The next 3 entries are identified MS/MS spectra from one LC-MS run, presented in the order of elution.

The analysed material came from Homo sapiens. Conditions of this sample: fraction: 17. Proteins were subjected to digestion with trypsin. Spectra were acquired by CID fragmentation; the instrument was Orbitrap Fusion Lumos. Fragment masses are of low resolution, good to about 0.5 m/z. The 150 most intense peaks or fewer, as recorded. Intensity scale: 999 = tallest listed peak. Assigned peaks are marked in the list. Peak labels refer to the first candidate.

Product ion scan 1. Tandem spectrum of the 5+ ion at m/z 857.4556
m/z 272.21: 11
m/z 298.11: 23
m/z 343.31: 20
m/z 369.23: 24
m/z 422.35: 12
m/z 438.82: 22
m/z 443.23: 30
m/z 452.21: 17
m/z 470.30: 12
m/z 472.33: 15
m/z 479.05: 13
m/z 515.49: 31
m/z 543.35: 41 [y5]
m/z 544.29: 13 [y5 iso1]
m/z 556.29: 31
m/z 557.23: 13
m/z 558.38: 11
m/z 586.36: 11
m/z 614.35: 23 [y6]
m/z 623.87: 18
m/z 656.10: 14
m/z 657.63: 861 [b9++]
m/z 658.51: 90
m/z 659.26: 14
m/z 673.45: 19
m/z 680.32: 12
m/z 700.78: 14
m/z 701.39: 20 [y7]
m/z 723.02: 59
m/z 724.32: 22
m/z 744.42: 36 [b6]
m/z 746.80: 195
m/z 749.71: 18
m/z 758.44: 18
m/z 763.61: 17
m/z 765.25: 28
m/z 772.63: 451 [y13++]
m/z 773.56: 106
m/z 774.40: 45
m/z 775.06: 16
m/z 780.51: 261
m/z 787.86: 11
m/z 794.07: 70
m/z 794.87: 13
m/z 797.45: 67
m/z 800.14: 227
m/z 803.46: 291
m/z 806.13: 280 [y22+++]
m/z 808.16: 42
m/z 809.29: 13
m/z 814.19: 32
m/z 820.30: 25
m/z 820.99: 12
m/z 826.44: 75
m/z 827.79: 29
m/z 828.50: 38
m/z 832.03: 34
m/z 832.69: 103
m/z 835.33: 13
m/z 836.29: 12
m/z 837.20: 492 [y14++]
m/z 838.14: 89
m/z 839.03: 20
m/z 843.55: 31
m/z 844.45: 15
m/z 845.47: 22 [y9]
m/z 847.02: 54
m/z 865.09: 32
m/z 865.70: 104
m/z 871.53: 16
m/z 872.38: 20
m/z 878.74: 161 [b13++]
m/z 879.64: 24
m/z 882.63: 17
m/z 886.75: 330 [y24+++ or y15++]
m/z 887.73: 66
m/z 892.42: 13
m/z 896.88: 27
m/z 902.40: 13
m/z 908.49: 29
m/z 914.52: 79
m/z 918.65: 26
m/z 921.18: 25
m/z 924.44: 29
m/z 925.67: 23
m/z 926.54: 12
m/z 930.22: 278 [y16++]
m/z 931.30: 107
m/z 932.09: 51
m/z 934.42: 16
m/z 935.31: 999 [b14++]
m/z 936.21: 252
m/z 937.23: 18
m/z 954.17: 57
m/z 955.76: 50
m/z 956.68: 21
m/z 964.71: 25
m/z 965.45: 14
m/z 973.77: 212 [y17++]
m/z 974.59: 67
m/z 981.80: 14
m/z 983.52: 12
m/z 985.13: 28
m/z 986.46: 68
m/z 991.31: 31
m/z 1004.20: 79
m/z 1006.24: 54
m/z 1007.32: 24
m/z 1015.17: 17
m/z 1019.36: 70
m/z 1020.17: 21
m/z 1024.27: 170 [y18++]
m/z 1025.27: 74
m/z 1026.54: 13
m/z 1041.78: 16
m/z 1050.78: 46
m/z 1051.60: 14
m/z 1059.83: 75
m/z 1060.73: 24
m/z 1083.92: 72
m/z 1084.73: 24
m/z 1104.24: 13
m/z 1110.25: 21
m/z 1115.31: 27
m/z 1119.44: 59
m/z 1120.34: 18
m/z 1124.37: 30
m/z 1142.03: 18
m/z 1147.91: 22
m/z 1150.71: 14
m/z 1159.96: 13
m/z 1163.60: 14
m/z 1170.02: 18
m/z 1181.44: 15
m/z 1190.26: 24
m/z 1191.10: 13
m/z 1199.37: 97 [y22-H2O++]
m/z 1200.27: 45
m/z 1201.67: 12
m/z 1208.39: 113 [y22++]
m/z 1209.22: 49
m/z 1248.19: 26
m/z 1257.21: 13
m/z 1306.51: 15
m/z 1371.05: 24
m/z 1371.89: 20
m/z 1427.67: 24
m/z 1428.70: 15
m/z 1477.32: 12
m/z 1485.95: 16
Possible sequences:
  (+229.16)-GVSEAAVLK(+229.16)PSEELPAEATSSVEPEK(+229.16)DSGSAAEAPR (99%)
Modified residues: a TMT 6/10/11-plex tag on the N-terminus, a TMT 6/10/11-plex tag on K9 and a TMT 6/10/11-plex tag on K26 | Share of listed intensity explained: 47% | Protein's organism: Homo sapiens

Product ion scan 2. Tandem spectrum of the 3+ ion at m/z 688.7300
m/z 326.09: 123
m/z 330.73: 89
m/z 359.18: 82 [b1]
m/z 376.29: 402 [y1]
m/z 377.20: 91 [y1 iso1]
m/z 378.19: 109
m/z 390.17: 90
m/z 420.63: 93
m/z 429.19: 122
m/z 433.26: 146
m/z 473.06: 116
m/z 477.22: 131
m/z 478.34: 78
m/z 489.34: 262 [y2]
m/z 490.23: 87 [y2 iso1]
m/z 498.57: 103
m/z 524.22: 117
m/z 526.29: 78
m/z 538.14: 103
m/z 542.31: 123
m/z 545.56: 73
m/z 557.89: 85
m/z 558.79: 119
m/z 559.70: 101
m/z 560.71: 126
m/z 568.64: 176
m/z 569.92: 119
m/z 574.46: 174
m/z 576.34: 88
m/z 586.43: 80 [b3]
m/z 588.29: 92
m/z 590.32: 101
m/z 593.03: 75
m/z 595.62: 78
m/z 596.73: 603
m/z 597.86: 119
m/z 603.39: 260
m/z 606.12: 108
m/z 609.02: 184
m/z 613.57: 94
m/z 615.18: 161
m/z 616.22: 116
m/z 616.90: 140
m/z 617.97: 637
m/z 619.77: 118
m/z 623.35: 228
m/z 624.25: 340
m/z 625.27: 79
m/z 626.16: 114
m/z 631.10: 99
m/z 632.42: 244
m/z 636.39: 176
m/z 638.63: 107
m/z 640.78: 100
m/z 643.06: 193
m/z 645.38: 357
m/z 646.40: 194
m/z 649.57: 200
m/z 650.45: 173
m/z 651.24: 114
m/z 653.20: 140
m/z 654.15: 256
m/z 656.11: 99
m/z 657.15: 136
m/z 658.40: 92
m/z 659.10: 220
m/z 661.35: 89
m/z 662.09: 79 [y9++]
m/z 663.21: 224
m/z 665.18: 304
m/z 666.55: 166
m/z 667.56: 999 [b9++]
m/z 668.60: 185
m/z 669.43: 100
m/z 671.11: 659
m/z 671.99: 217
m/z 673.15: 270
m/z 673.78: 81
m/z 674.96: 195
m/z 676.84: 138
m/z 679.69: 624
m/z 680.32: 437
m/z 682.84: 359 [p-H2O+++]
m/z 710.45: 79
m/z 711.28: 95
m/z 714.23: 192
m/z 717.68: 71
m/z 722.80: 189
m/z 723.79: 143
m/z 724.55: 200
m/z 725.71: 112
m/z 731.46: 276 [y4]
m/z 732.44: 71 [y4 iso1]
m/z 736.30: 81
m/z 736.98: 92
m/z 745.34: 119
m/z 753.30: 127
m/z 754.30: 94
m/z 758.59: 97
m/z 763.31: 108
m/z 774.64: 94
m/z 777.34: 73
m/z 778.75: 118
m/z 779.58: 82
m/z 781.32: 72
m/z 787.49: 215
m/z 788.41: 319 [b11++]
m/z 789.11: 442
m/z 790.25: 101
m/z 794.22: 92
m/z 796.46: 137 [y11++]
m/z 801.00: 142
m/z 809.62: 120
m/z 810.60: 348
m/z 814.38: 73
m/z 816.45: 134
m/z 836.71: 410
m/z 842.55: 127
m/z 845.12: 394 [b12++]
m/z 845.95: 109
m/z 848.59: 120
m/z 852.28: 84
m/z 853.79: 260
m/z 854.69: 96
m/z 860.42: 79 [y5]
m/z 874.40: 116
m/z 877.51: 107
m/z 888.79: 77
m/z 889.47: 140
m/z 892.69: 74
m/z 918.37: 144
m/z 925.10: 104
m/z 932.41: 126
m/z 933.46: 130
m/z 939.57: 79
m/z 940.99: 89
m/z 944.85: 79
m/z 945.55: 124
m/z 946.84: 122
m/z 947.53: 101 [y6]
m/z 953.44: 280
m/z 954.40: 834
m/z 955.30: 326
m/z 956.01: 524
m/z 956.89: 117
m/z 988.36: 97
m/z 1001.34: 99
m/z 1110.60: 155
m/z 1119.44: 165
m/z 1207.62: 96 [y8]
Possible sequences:
  (+229.16)-ENIRDFLSELELK(+229.16) (98%)
Modified residues: a TMT 6/10/11-plex tag on the N-terminus and a TMT 6/10/11-plex tag on K13 | Share of listed intensity explained: 15% | Protein's organism: Homo sapiens

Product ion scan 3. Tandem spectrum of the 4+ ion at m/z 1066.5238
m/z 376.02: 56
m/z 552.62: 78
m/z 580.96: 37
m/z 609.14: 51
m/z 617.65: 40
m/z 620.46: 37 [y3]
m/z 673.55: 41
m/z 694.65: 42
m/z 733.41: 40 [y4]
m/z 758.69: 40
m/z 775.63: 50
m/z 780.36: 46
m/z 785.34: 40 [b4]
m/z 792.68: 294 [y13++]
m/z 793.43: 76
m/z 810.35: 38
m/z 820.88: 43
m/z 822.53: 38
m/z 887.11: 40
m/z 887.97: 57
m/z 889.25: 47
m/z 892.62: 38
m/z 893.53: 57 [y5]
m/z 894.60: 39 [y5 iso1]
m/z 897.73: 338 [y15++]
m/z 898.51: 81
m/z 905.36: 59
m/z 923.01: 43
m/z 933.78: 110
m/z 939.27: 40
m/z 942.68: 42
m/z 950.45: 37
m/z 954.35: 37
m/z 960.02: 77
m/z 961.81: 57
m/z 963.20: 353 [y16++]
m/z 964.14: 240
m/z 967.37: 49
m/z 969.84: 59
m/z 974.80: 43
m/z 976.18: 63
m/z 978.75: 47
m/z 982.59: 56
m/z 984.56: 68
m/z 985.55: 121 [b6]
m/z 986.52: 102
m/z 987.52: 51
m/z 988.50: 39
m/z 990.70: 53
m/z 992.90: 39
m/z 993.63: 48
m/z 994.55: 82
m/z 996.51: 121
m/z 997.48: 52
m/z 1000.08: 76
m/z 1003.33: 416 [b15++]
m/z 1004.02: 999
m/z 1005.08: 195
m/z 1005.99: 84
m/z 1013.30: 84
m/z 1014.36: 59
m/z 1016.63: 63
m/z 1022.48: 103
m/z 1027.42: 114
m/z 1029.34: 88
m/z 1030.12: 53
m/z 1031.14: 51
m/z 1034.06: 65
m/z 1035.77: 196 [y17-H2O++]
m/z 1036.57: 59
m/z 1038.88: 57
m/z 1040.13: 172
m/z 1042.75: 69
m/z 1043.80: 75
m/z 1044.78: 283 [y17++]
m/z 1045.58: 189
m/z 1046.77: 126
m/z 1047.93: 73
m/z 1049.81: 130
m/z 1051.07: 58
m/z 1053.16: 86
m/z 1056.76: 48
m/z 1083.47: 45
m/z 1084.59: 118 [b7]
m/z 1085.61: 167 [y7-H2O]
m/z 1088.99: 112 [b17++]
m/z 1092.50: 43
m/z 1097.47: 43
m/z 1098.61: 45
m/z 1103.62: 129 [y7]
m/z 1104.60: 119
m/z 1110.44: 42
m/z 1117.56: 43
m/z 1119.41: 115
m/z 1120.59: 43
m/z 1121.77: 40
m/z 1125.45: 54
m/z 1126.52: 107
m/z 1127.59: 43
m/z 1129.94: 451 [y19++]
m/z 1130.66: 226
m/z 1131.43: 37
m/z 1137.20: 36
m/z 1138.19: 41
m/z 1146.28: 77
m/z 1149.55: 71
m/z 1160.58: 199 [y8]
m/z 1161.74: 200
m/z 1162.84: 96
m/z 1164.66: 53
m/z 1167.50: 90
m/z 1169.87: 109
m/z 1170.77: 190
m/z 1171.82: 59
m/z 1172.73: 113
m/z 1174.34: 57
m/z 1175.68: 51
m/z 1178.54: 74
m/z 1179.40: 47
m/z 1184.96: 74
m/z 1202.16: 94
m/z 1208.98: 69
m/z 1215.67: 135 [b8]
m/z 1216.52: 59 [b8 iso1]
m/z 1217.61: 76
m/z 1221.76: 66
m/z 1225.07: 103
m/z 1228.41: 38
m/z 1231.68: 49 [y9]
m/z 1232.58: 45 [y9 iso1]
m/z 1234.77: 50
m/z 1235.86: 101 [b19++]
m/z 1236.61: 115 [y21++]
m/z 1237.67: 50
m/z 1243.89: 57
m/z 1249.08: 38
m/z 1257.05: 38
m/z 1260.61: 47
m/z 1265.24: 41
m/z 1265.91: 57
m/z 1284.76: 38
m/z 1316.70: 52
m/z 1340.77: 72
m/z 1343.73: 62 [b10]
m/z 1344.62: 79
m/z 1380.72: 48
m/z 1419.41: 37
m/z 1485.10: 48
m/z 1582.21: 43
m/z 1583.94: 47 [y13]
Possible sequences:
  (+229.16)-DYNYSLVMGAC(+57.02)C(+57.02)ENVIGYMPIPVGVAGPLC(+57.02)LDEK(+229.16) (90%)
Modified residues: a TMT 6/10/11-plex tag on the N-terminus, carbamidomethylation on C11, carbamidomethylation on C12, carbamidomethylation on C30 and a TMT 6/10/11-plex tag on K34 | Share of listed intensity explained: 30% | Protein's organism: Homo sapiens